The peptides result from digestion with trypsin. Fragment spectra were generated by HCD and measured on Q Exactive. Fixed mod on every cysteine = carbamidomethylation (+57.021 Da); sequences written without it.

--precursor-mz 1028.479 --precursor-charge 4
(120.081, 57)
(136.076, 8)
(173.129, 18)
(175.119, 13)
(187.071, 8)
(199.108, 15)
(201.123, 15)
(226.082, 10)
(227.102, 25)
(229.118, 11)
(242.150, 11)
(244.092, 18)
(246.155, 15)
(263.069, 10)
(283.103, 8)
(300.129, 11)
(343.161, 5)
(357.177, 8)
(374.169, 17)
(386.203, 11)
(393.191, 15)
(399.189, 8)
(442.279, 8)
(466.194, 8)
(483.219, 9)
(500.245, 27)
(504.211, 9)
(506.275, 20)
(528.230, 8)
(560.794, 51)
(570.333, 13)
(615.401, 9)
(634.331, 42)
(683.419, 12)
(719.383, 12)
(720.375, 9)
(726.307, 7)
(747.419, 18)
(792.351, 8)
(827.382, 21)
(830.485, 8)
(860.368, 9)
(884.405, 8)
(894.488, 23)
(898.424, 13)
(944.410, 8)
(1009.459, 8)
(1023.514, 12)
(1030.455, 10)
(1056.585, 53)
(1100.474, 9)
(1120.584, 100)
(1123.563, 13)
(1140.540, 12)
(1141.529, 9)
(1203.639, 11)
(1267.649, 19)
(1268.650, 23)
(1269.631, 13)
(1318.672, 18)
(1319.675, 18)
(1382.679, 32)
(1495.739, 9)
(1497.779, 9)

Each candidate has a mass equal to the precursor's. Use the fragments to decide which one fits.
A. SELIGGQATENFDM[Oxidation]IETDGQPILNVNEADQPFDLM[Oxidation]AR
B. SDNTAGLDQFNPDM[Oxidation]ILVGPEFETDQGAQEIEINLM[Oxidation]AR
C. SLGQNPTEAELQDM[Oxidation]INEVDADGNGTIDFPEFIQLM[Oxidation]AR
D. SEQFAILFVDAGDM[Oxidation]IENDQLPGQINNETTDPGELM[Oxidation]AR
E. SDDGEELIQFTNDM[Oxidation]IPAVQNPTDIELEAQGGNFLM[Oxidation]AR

C fits best. Match counts for b and y ions: 4 for A, 4 for B, 18 for C, 4 for D and 4 for E.

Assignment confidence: firm, 99%
Interpreted peaks:
y9 1120.58
imm(F) 120.08
y9-CH4SO 1056.59
y9(2+) 560.79
y5 634.33
y11 1382.68
b5 500.25
internal PE 227.10
y7 894.49
y10+i 1268.65
b8 827.38
y4 506.28
y10 1267.65
y6 747.42
a2 173.13
internal QD 244.09
y11-CH4SO+i 1319.68
y11-CH4SO 1318.67
internal FPE 374.17
y2 246.16
internal PT 199.11
y3 393.19
b2 201.12
b9 898.42
y1 175.12
y5-CH4SO 570.33
y8 1023.51
y6-CH4SO 683.42
b11 1140.54
b4 386.20
internal GQN 300.13
internal LQ 242.15
internal EV 229.12
internal DM[Oxidation] 263.07
internal LQDM[Oxidation] 504.21
b5-NH3 483.22
internal PTEA 399.19
y7-CH4SO 830.49
internal PTEAE 528.23
internal DA 187.07
internal LQD 357.18
b10-H2O 1009.46
y4-CH4SO 442.28
internal NEV 343.16